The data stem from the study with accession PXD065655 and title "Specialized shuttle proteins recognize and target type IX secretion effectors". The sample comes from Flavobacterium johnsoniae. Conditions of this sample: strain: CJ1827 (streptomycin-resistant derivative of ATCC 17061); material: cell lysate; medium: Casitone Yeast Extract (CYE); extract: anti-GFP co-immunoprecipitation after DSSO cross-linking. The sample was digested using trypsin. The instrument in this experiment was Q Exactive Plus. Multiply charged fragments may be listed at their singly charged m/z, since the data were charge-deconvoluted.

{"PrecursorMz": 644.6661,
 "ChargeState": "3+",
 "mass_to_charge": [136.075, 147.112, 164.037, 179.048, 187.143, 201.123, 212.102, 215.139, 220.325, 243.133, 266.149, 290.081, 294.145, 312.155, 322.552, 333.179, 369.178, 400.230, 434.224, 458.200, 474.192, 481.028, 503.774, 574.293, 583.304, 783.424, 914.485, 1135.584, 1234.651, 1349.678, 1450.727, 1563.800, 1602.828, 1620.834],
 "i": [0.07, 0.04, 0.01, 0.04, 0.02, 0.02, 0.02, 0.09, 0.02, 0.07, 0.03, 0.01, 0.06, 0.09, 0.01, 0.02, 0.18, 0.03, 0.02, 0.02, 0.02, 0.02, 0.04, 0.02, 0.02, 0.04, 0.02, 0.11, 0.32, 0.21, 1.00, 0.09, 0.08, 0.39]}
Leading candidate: (-17.03)-QTVGLTDVEVTYSRPGAR
Probability correct: 0.90
Theoretical neutral mass: 1930.9749 Da
Mass error: +0.8 ppm
Backbone bonds with an ion: 8 of 17
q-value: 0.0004
Annotated peaks: y_4 400.23; y_9^2 503.77; y_10 1135.58; y_11 1234.65; y_12 1349.68; y_13 1450.73; y_14 1563.80; y_15 1620.83; b_3 312.16; b_4 369.18; b_6 583.30; y_15-H2O 1602.83; b_3-H2O 294.15; internal LT-CO 187.14; internal TV 201.12; internal LT 215.14; immonium Y 136.08